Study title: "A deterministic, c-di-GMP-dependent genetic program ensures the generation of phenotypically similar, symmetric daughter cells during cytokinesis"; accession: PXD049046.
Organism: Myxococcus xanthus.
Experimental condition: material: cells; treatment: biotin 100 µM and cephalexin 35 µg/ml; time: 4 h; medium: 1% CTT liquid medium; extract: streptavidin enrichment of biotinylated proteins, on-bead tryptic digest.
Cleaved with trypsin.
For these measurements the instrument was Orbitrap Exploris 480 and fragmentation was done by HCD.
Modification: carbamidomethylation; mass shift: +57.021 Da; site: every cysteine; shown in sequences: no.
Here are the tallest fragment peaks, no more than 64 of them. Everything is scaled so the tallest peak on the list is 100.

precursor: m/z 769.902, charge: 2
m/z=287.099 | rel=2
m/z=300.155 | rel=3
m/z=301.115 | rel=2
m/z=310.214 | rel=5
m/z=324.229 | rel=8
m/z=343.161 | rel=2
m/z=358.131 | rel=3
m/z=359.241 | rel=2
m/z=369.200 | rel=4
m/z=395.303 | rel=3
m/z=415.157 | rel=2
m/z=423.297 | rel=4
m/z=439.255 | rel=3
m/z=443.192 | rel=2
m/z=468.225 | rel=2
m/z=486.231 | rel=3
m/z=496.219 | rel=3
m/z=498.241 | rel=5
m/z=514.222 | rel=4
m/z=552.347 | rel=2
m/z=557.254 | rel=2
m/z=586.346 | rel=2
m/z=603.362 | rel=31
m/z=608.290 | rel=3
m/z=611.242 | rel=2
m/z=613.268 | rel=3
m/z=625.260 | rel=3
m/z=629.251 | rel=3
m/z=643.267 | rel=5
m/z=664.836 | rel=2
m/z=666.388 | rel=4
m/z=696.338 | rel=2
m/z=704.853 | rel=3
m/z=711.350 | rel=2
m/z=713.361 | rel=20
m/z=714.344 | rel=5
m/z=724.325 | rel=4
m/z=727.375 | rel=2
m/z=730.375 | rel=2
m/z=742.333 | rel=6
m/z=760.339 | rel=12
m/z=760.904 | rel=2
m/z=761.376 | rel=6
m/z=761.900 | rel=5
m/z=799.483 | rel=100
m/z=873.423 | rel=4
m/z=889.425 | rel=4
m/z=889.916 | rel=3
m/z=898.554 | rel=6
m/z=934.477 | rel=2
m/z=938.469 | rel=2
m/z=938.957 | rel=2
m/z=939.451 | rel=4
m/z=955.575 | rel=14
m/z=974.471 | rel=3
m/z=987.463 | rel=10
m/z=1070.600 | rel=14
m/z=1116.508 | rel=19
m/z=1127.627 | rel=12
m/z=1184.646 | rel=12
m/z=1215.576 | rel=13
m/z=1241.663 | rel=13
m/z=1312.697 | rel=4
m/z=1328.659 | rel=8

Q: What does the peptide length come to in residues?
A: Its length is 13 residues.

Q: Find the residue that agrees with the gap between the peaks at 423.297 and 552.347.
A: The residue mass of glutamate (E) is 129.043, which matches the gap of 129.050.

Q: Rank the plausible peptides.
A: {"LPLVENIFDEHGR": "secure"}

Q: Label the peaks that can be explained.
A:
int. PLV	310.214
b3	324.229
int. VEN	343.161
y3	369.200
a4	395.303
b4	423.297
int. PLVE	439.255
y4	498.241
b5	552.347
y10^2	608.290
y5	613.268
y11^2	664.836
b6	666.388
y12-17^2	704.853
y12^2	713.361
y6-18	742.333
y6	760.339
parent-18^2	760.904
y7	873.423
y8	987.463
y9	1116.508
y10	1215.576
y11	1328.659
Probably co-isolated: LDAGGGNGVPVPFALR [z=2] - b3 300.155, y3 359.241, y5 603.362, y7 799.483, y8 898.554, y9 955.575